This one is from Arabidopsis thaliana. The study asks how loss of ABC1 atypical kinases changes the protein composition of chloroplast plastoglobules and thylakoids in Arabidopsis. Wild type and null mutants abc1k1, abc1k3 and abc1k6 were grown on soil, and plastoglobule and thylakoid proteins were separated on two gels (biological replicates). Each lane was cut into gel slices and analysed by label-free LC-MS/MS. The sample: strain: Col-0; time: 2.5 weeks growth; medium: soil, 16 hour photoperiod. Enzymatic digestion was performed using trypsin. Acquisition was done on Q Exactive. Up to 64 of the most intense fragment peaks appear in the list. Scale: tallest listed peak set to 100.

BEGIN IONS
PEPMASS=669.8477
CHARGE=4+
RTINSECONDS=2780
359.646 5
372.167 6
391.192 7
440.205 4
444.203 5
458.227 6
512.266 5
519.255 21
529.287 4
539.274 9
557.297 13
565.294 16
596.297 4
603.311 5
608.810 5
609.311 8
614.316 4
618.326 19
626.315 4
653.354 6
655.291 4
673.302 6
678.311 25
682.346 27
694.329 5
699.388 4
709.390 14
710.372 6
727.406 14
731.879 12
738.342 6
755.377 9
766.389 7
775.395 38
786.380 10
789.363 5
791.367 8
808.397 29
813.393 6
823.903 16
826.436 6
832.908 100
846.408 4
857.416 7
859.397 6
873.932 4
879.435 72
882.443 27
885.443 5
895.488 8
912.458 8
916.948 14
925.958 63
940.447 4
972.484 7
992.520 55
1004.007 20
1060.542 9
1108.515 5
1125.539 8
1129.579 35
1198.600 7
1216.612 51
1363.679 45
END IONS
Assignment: LNTEVLGVSVDSVFSHLAW(+3.99)VQTDR, high
Modified residues: oxidation to kynurenine on W19
Theoretical neutral mass: 2675.3555 Da
Intensity explained: 81%
Precursor neutral mass: 2675.362 Da
Matched peaks: int FSH 372.167; y3 391.192; b4 458.227; int HLAW(+3.99) 512.266; y4 519.255; b5 557.297; y9^2+ 565.294; y10^2+ 608.810; y10^2+ isotope 609.311; y5 618.326; b6-NH3 653.354; y11^2+ 682.346; b7-H2O 709.390; b7-NH3 710.372; b7 727.406; y12^2+ 731.879; y13-H2O^2+ 766.389; y13^2+ 775.395; y6-NH3 791.367; y6 808.397; y14-H2O^2+ 823.903; y14^2+ 832.908; y15-NH3^2+ 873.932; y7 879.435; y15^2+ 882.443; b9-H2O 895.488; y16-H2O^2+ 916.948; y16^2+ 925.958; y8 992.520; y18^2+ 1004.007; y19^2+ 1060.542; y9 1129.579; y10-H2O 1198.600; y10 1216.612; y11 1363.679